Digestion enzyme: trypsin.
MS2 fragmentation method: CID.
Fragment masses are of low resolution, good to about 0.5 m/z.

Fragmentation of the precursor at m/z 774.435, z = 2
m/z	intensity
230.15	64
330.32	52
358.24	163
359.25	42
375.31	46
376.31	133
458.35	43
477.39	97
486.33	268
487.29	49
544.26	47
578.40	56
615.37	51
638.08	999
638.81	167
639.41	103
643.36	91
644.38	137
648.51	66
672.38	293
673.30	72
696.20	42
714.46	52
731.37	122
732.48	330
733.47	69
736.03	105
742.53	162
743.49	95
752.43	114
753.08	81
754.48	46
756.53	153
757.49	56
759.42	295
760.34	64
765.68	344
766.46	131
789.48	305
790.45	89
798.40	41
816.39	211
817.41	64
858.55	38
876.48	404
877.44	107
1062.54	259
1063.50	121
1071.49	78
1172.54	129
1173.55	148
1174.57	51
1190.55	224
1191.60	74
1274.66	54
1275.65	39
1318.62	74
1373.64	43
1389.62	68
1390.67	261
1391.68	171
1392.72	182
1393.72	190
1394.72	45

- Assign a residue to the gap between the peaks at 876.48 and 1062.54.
  The peaks are 186.06 apart, matching tryptophan (W) with residue mass 186.08.

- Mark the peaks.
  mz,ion
376.31,y1
477.39,y2
578.40,y3
732.48,y5
789.48,y6
876.48,y7
1062.54,y8
1190.55,y9
358.24,b1
486.33,b2
672.38,b3
759.42,b4
816.39,b5
1071.49,b8
1172.54,b9
714.46,y5-H2O
858.55,y7-H2O
1173.55,y9-NH3
742.53,b4-NH3
798.40,b5-H2O
330.32,a1
458.35,a2
644.38,a3
731.37,a4
765.68,precursor-H2O²⁺
487.29,b2 iso1
673.30,b3 iso1
733.47,y5 iso1
743.49,b4-NH3 iso1
760.34,b4 iso1
790.45,y6 iso1
817.41,b5 iso1
877.44,y7 iso1
1063.50,y8 iso1
1174.57,y9-NH3 iso1
1191.60,y9 iso1

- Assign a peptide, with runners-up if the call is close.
  1) (tmt)-QQWSGPGTTK(tmt) (high)

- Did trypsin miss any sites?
  Zero missed sites.

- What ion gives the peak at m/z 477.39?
  m/z 477.39 = y2; the last 2 residues (TK), charge 1+.

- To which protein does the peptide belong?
  ADP-ribosyl cyclase/cyclic ADP-ribose hydrolase 1 (CD38, P28907), residues 48 to 57.